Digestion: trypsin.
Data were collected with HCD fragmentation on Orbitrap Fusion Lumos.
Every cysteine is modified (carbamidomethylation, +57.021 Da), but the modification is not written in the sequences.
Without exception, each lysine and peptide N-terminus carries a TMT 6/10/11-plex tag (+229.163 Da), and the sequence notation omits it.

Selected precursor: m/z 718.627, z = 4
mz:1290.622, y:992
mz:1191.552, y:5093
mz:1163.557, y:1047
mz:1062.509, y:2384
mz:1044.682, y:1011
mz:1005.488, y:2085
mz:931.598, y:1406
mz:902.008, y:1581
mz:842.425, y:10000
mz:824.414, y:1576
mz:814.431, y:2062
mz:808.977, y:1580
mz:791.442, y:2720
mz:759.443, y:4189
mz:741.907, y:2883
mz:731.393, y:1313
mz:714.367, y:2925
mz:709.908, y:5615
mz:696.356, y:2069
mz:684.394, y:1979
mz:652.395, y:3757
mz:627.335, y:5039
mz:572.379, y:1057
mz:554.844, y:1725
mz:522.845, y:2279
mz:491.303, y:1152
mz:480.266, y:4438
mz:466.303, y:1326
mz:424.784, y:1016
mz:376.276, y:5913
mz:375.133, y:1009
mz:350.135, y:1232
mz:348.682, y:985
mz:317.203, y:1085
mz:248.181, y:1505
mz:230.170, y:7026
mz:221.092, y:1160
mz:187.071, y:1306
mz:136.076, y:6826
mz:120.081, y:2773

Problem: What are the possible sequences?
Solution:
* SYFSQYGEVVDCVIM[+15.9949]KDK	very strong

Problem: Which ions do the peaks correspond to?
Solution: 376.28 -> y1 +K; 491.30 -> y2 +D; 424.78 -> y3(2+) +K; 554.84 -> y5(2+) +IM[+15.9949]; 684.39 -> y7(2+) +CV; 741.91 -> y8(2+) +D; 791.44 -> y9(2+) +V; 317.20 -> b1 +S; 480.27 -> b2 +Y; 627.34 -> b3 +F; 714.37 -> b4 +S; 842.43 -> b5 +Q; 1005.49 -> b6 +Y; 1062.51 -> b7 +G; 1191.55 -> b8 +E; 1290.62 -> b9 +V; 931.60 -> y4-64; 1044.68 -> y5-64; 522.85 -> y5-64(2+); 652.40 -> y7-64(2+); 709.91 -> y8-64(2+); 759.44 -> y9-64(2+); 696.36 -> b4-18; 824.41 -> b5-18; 814.43 -> a5; 1163.56 -> a8; 187.07 -> int(GE); 221.09 -> int(YG); 350.14 -> int(YGE); 375.13 -> int(VDC); 120.08 -> F immonium; 136.08 -> Y immonium; 230.17 -> whole tag

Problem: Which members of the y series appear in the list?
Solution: y1, y2, y3, y5, y7, y8 and y9.